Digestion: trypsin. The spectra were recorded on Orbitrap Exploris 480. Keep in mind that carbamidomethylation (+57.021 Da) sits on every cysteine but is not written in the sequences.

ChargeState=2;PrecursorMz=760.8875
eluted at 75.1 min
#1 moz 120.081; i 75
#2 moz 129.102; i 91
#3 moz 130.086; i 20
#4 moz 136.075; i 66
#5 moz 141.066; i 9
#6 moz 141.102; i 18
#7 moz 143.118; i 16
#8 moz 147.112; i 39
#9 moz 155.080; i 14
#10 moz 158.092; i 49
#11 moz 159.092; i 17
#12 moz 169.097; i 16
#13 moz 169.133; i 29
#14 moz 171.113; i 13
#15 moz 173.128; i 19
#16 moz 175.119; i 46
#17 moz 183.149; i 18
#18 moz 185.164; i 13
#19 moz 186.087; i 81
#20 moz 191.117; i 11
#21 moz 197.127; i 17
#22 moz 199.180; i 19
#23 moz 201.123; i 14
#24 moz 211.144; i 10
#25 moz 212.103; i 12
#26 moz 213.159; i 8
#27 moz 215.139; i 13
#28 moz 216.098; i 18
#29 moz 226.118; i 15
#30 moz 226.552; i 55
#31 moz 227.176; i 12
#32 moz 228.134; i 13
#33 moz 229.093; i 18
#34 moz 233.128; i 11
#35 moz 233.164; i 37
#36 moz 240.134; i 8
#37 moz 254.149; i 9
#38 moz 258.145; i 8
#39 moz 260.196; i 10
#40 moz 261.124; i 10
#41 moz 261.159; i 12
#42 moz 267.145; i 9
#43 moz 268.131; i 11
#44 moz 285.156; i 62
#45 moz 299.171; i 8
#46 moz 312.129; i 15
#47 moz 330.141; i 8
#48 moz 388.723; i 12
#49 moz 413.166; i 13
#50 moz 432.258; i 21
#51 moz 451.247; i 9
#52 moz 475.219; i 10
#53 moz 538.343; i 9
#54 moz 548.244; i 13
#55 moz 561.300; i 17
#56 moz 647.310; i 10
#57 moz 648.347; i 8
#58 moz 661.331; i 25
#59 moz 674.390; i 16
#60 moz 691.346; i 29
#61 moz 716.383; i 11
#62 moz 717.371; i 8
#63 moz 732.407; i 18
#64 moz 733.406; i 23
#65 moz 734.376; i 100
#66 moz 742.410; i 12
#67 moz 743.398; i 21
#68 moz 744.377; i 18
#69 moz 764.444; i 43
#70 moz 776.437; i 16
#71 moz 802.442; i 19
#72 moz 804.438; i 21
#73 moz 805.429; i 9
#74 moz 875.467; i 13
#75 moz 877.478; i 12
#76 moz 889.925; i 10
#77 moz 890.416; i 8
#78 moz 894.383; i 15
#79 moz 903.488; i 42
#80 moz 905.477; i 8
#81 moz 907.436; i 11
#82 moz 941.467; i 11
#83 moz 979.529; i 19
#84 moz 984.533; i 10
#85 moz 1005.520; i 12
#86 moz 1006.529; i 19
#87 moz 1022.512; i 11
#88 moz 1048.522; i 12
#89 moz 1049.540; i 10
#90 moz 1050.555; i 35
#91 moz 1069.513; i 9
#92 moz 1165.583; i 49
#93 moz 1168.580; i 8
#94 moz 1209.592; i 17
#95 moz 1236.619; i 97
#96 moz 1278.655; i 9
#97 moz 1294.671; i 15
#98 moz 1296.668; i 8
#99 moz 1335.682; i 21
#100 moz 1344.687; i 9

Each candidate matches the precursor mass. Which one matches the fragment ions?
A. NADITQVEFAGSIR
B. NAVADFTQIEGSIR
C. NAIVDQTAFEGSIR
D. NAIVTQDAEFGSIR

B, sequence NAVADFTQIEGSIR.

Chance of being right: 99%
Peak assignments: y1 (175.119); y4 (432.258); y5 (561.300); y7 (802.442); y8 (903.488); y9 (1050.555); y10 (1165.583); y11 (1236.619); y12 (1335.682); b2 (186.087); b3 (285.156); b3-H2O (267.145); b3-NH3 (268.131); a2 (158.092); internal GSI-H2O (240.134); internal GSI (258.145); immonium F (120.081)